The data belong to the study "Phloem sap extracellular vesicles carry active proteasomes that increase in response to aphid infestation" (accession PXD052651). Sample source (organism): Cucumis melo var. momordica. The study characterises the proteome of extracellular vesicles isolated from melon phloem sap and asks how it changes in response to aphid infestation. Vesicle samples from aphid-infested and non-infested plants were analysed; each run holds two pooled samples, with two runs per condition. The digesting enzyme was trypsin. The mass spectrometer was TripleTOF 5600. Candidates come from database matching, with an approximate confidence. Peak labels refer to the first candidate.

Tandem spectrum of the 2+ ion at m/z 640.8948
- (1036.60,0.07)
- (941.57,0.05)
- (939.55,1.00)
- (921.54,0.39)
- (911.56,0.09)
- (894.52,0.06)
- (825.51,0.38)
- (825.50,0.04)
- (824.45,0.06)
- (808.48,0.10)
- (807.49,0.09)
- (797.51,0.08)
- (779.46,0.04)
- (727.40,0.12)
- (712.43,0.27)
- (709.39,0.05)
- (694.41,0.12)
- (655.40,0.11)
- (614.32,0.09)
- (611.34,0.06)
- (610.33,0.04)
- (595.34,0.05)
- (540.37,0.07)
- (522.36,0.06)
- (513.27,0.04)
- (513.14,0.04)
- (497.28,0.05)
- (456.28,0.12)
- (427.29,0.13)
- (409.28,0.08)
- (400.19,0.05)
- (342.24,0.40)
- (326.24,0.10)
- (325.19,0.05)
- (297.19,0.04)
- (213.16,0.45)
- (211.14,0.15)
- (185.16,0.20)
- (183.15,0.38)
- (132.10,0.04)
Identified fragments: 132.10 [y1] | 342.24 [y3] | 456.28 [y4] | 213.16 [b2] | 326.24 [b3] | 427.29 [b4] | 540.37 [b5] | 655.40 [b6] | 712.43 [b7] | 825.51 [b8] | 939.55 [b9] | 1036.60 [b10] | 409.28 [b4-H2O] | 522.36 [b5-H2O] | 694.41 [b7-H2O] | 807.49 [b8-H2O] | 921.54 [b9-H2O] | 185.16 [a2] | 797.51 [a8] | 911.56 [a9] | 183.15 [internal-PI-CO] | 211.14 [internal-PI] | 325.19 [internal-INP]
Call: VLLTLDGINPIL (prob. 99%)
Chemical formula: C60H105N13O17; Calculated mass: 1279.7751 Da; Precursor error: -0.1 ppm; Share of listed intensity explained: 84%; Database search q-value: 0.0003; Measured neutral mass: 1279.775 Da; Stretches of unproven order: V1-L2